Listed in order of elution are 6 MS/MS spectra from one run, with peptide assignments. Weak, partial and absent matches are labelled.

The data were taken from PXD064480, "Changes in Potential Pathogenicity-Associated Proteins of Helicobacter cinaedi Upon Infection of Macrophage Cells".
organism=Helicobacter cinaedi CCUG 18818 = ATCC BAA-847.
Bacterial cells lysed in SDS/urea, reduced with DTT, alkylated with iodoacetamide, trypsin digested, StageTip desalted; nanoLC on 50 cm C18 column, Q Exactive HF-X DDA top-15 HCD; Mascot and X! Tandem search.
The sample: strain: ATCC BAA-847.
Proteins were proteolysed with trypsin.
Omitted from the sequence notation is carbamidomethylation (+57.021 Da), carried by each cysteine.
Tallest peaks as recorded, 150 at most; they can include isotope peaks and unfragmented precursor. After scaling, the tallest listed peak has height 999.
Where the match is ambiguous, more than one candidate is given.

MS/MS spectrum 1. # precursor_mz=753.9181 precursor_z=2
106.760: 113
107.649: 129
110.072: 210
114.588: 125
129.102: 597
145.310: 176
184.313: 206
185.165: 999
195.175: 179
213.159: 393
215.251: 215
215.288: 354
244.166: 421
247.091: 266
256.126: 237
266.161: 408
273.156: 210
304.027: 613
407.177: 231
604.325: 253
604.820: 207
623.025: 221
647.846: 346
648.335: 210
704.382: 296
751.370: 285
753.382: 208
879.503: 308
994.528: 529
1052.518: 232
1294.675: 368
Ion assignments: 244.166 -> y(2) +PK; 879.503 -> y(8); 994.528 -> y(9) +D; 604.325 -> y(12)^2 +GGV; 1294.675 -> y(13) +S; 647.846 -> y(13)^2; 704.382 -> y(14)^2 +L; 213.159 -> b(2) +VL; 129.102 -> y(1)-18; 185.165 -> a(2); 266.161 -> int. HK; 110.072 -> imm(H)
Top candidate: VLSGGVDAN(deam)ALHKPK (75%)

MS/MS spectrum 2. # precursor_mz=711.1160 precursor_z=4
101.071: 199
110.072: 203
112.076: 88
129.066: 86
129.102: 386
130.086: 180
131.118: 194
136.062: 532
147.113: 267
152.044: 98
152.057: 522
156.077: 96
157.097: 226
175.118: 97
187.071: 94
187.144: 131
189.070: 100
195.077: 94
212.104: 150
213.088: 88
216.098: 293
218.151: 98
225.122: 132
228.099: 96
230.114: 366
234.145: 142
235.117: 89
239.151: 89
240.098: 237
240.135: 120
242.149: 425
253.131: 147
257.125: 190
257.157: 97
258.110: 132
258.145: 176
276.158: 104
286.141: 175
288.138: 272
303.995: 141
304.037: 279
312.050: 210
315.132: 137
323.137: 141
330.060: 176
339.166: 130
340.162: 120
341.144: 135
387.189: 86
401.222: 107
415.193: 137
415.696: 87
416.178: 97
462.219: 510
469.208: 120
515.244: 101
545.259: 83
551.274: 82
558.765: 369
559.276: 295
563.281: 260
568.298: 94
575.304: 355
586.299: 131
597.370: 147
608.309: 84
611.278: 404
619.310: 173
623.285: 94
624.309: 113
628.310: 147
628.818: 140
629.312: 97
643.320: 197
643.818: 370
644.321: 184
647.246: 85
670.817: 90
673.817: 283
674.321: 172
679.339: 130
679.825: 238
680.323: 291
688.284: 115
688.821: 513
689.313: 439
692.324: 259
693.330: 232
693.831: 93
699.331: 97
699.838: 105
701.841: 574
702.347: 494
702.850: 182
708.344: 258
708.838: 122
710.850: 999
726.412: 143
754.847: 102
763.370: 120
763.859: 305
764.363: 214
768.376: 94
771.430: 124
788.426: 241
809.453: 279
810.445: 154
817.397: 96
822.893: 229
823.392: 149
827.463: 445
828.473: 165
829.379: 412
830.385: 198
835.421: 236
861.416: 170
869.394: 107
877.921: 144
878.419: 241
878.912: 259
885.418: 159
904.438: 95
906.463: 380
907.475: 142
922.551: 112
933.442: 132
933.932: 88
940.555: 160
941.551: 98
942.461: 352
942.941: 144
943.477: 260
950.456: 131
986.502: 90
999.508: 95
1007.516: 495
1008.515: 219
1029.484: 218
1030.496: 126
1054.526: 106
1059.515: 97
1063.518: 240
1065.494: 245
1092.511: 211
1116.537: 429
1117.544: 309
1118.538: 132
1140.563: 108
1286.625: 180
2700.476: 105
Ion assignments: 147.113 -> y(1) +K; 234.145 -> y(2) +S; 563.281 -> y(5) +SQN; 692.324 -> y(6) +E; 829.379 -> y(7) +H; 415.193 -> y(7)^2; 942.461 -> y(8) +L; 1029.484 -> y(9) +S; 515.244 -> y(9)^2; 1116.537 -> y(10) +S; 558.765 -> y(10)^2; 1286.625 -> y(12) +GI; 643.818 -> y(12)^2; 708.344 -> y(13)^2 +E; 822.893 -> y(15)^2 +TQ; 242.149 -> b(2) +LQ; 597.370 -> b(5) +QKV; 726.412 -> b(6) +E; 827.463 -> b(7) +T; 940.555 -> b(8) +I; 906.463 -> b(16)^2; 129.102 -> y(1)-18; 130.086 -> y(1)-17; 230.114 -> y(4)-17^2; 545.259 -> y(5)-18; 699.331 -> y(13)-18^2; 699.838 -> y(13)-17^2; 763.370 -> y(14)-18^2; 763.859 -> y(14)-17^2; 877.921 -> y(16)-18^2; 878.419 -> y(16)-17^2; 225.122 -> b(2)-17; 809.453 -> b(7)-18; 810.445 -> b(7)-17; 240.135 -> int. GIS-18; 258.145 -> int. GIS; 315.132 -> int. QEG; 387.189 -> int. EGIS; 416.178 -> int. TQEG; 101.071 -> imm(Q); 110.072 -> imm(H); 415.696 -> y(7)^2+i; 644.321 -> y(12)^2+i; 693.330 -> y(6)+i; 764.363 -> y(14)-17^2+i; 823.392 -> y(15)^2+i; 828.473 -> b(7)+i; 830.385 -> y(7)+i; 941.551 -> b(8)+i; 1030.496 -> y(9)+i; 1117.544 -> y(10)+i
Top candidate: LQQKVETIQQTQEGISSLHESQNSK at M+1 (99%)
Species: Helicobacter cinaedi

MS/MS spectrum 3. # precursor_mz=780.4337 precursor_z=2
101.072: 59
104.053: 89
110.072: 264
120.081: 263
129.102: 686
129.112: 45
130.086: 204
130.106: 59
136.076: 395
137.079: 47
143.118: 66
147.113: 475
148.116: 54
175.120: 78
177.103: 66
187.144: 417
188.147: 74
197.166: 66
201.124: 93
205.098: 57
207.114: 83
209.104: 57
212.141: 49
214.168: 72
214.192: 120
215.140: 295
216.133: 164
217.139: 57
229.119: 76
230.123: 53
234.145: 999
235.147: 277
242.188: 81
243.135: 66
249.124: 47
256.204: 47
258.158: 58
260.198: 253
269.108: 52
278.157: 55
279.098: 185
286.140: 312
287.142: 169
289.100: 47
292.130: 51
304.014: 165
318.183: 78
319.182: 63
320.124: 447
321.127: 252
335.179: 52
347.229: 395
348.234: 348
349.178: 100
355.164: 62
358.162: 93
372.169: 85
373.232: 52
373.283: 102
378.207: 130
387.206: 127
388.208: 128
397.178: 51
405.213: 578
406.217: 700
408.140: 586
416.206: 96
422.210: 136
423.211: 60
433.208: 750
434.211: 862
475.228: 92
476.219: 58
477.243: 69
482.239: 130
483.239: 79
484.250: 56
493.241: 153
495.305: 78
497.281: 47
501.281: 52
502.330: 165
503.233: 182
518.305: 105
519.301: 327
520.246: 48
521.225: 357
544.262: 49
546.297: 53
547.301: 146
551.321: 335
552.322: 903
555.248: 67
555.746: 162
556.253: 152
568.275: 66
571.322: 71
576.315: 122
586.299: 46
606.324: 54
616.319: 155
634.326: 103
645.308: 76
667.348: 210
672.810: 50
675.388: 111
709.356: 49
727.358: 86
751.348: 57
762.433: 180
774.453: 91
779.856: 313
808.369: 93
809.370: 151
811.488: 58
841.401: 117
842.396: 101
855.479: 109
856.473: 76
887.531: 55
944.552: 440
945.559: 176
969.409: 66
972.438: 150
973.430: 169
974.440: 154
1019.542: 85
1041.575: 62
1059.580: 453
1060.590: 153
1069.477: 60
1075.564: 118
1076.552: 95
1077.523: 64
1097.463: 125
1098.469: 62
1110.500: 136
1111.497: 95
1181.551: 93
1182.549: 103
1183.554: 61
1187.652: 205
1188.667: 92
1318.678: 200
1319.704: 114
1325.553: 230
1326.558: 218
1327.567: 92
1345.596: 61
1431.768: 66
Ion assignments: 175.120 -> y(1) +R; 349.178 -> y(3) +SS; 477.243 -> y(4) +Q; 576.315 -> y(5) +V; 675.388 -> y(6) +V; 774.453 -> y(7) +V; 887.531 -> y(8) +L; 944.552 -> y(9) +G; 1059.580 -> y(10) +N(deam); 1187.652 -> y(11) +Q; 1318.678 -> y(12) +M; 1431.768 -> y(13) +L; 242.188 -> b(2) +KL; 373.232 -> b(3) +M; 501.281 -> b(4) +Q; 616.319 -> b(5) +N(deam); 1041.575 -> y(10)-18; 214.192 -> a(2); 101.072 -> imm(Q); 104.053 -> imm(M); 945.559 -> y(9)+i; 1060.590 -> y(10)+i
Top candidate: KLMQN(deam)GLVVVQSSR (90%)

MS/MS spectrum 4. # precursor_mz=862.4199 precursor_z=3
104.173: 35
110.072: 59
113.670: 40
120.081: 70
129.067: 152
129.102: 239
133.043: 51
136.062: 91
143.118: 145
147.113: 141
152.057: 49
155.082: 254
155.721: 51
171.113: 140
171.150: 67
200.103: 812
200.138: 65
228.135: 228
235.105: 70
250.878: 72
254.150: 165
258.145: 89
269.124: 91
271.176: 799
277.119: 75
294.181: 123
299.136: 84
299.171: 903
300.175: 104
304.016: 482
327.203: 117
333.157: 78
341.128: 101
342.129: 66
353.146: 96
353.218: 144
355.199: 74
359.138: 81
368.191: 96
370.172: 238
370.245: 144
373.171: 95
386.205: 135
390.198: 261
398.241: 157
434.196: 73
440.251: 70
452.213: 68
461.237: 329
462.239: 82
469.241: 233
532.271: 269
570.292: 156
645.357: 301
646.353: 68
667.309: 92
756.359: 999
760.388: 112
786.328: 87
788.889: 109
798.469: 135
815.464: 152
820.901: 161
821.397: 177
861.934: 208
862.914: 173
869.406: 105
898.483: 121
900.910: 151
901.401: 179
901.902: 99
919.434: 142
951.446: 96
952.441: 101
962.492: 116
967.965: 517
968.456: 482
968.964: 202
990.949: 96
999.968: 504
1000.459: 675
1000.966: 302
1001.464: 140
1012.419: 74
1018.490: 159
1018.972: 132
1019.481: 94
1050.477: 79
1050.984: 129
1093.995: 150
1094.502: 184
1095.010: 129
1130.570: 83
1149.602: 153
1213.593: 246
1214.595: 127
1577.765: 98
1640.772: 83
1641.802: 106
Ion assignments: 147.113 -> y(1) +K; 390.198 -> y(3) +NE; 461.237 -> y(4) +A; 532.271 -> y(5) +A; 645.357 -> y(6) +L; 815.464 -> y(8) +GI; 962.492 -> y(9) +M(ox); 1213.593 -> y(12) +GGH; 1640.772 -> y(16); 820.901 -> y(16)^2; 900.910 -> y(17)^2 +C; 951.446 -> y(18)^2 +T; 999.968 -> y(19)^2 +P; 1050.477 -> y(20)^2 +T; 1093.995 -> y(21)^2 +S; 129.067 -> b(2) +AG; 200.103 -> b(3) +A; 299.171 -> b(4) +V; 398.241 -> b(5) +V; 129.102 -> y(1)-18; 258.145 -> y(2)-18; 373.171 -> y(3)-17; 1149.602 -> y(12)-64; 919.434 -> y(18)-64^2; 967.965 -> y(19)-64^2; 990.949 -> y(19)-18^2; 1018.490 -> y(20)-64^2; 271.176 -> a(4); 370.245 -> a(5); 228.135 -> int. GAV; 327.203 -> int. GAVV; 341.128 -> int. PTC-18; 359.138 -> int. PTC; 110.072 -> imm(H); 133.043 -> imm(C(cam)); 300.175 -> b(4)+i; 462.239 -> y(4)+i; 821.397 -> y(16)^2+i; 1050.984 -> y(20)^2+i; 1094.502 -> y(21)^2+i; 1095.010 -> y(21)^2+2i; 1214.595 -> y(12)+i
Top candidate: AGAVVSTPTCGPCLGGHM(ox)GILAANEK at M+1 (99%)
Species: Helicobacter cinaedi

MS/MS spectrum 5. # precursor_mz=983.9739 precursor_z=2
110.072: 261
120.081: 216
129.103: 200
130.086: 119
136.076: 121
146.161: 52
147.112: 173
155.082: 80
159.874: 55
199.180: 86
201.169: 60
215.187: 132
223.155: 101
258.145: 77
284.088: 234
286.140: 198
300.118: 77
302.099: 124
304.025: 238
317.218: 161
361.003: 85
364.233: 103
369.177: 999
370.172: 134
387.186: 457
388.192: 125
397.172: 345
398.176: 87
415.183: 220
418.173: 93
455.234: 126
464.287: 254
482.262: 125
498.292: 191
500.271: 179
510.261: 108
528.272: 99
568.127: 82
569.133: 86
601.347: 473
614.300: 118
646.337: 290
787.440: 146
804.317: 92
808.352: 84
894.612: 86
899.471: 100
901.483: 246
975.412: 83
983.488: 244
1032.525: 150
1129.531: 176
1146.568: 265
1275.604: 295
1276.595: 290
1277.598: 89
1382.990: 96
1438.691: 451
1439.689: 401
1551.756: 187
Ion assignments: 147.112 -> y(1) +K; 317.218 -> y(3) +GI; 464.287 -> y(4) +F; 601.347 -> y(5) +H; 787.440 -> y(7) +SV; 901.483 -> y(8) +N; 1032.525 -> y(9) +M; 1146.568 -> y(10) +N; 1275.604 -> y(11) +E; 1438.691 -> y(12) +Y; 1551.756 -> y(13) +I; 302.099 -> b(3) +EN(deam)G; 415.183 -> b(4) +I; 528.272 -> b(5) +I; 129.103 -> y(1)-18; 130.086 -> y(1)-17; 1129.531 -> y(10)-17; 284.088 -> b(3)-18; 397.172 -> b(4)-18; 510.261 -> b(5)-18; 387.186 -> a(4); 500.271 -> a(5); 286.140 -> int. N(deam)GI; 110.072 -> imm(H); 120.081 -> imm(F); 136.076 -> imm(Y); 388.192 -> a(4)+i; 398.176 -> b(4)-18+i; 1439.689 -> y(12)+i
Top candidate: EN(deam)GIIYENMNSVHFGIK at M+1 (90%)

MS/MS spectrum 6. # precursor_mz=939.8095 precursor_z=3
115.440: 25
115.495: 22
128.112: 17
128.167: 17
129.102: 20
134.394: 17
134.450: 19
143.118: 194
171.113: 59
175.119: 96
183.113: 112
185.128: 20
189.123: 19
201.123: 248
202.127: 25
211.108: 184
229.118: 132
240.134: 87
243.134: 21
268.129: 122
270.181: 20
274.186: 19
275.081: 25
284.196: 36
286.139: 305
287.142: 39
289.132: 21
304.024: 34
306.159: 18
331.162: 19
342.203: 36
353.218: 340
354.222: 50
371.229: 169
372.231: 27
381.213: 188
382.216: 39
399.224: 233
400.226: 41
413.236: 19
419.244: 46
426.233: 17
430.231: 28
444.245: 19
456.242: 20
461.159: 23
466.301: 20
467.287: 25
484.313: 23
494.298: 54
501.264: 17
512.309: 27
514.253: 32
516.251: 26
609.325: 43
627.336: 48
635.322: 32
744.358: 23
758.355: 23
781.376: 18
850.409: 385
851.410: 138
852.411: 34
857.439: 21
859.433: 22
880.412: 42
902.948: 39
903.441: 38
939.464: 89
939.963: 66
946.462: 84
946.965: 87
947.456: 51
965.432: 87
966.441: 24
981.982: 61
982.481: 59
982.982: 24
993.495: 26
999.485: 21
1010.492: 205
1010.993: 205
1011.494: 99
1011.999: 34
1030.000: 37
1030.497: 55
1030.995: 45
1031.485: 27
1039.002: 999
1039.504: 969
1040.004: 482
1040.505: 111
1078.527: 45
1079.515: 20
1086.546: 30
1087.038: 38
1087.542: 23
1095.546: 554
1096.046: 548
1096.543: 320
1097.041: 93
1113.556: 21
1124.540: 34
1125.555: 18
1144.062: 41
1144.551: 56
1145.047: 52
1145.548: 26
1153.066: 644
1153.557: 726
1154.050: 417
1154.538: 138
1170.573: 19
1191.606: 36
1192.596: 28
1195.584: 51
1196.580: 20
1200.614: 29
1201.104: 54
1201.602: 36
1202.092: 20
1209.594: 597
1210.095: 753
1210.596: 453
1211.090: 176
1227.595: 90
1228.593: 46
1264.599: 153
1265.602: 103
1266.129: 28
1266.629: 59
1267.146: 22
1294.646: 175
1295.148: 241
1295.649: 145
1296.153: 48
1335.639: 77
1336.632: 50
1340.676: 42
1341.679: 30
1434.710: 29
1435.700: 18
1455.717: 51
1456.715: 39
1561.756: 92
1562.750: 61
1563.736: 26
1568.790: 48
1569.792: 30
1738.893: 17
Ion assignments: 175.119 -> y(1) +R; 306.159 -> y(2) +M; 419.244 -> y(3) +I; 635.322 -> y(5) +SE; 850.409 -> y(7) +SQ; 965.432 -> y(8) +D; 1078.527 -> y(9) +I; 1191.606 -> y(10) +L; 1561.756 -> y(14); 781.376 -> y(14)^2; 859.433 -> y(15)^2 +R; 902.948 -> y(16)^2 +S; 946.462 -> y(17)^2 +S; 981.982 -> y(18)^2 +A; 1010.492 -> y(19)^2 +G; 1039.002 -> y(20)^2 +G; 1095.546 -> y(21)^2 +I; 1153.066 -> y(22)^2 +D; 1209.594 -> y(23)^2 +I; 1266.129 -> y(24)^2 +I; 1294.646 -> y(25)^2 +G; 229.118 -> b(2) +EV; 286.139 -> b(3) +G; 399.224 -> b(4) +I; 512.309 -> b(5) +I; 627.336 -> b(6) +D; 1738.893 -> b(18); 289.132 -> y(2)-17; 1030.000 -> y(20)-18^2; 1030.497 -> y(20)-17^2; 1086.546 -> y(21)-18^2; 1144.062 -> y(22)-18^2; 211.108 -> b(2)-18; 268.129 -> b(3)-18; 381.213 -> b(4)-18; 494.298 -> b(5)-18; 609.325 -> b(6)-18; 201.123 -> a(2); 371.229 -> a(4); 484.313 -> a(5); 143.118 -> int. GI-28; 171.113 -> int. GI; 243.134 -> int. EL; 270.181 -> int. VGI; 284.196 -> int. GII; 342.203 -> int. IID; 202.127 -> a(2)+i; 287.142 -> b(3)+i; 372.231 -> a(4)+i; 382.216 -> b(4)-18+i; 400.226 -> b(4)+i; 851.410 -> y(7)+i; 852.411 -> y(7)+2i; 946.965 -> y(17)^2+i; 966.441 -> y(8)+i; 982.481 -> y(18)^2+i; 982.982 -> y(18)^2+2i; 1010.993 -> y(19)^2+i; 1011.494 -> y(19)^2+2i; 1011.999 -> y(19)^2+3i; 1030.995 -> y(20)-17^2+i; 1039.504 -> y(20)^2+i; 1040.004 -> y(20)^2+2i; 1040.505 -> y(20)^2+3i; 1087.038 -> y(21)-18^2+i; 1087.542 -> y(21)-18^2+2i; 1096.046 -> y(21)^2+i; 1096.543 -> y(21)^2+2i; 1097.041 -> y(21)^2+3i; 1153.557 -> y(22)^2+i; 1154.050 -> y(22)^2+2i; 1210.095 -> y(23)^2+i; 1210.596 -> y(23)^2+2i; 1211.090 -> y(23)^2+3i; 1266.629 -> y(24)^2+i; 1295.148 -> y(25)^2+i; 1295.649 -> y(25)^2+2i; 1296.153 -> y(25)^2+3i; 1562.750 -> y(14)+i
Top candidate: EVGIIDIGGASSRPGSELIDSQSEIMR at M+1 (99%)
Species: Helicobacter cinaedi